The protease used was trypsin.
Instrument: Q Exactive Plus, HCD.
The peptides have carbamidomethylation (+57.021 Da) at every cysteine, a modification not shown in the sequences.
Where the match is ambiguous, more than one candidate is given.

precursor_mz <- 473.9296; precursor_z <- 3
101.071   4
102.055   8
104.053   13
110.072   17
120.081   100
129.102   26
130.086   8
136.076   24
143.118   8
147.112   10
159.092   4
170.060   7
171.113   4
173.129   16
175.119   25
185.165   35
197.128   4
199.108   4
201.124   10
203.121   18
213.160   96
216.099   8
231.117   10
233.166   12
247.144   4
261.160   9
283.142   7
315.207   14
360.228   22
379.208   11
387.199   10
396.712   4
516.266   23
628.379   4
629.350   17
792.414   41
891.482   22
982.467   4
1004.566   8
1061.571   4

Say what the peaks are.
175.119 is y1 +R, 379.208 is y3 +FG, 516.266 is y4 +H, 629.350 is y5 +L, 792.414 is y6 +Y, 396.712 is y6++, 891.482 is y7 +V, 1004.566 is y8 +L, 201.124 is b2 +LS, 173.129 is a2, 143.118 is int GL-CO, 171.113 is int GL, 185.165 is int LV-CO, 213.160 is int LV, 216.099 is int SAG, 110.072 is immonium H, 120.081 is immonium F, 136.076 is immonium Y

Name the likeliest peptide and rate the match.
LSSAGLVYLHFGR [99%]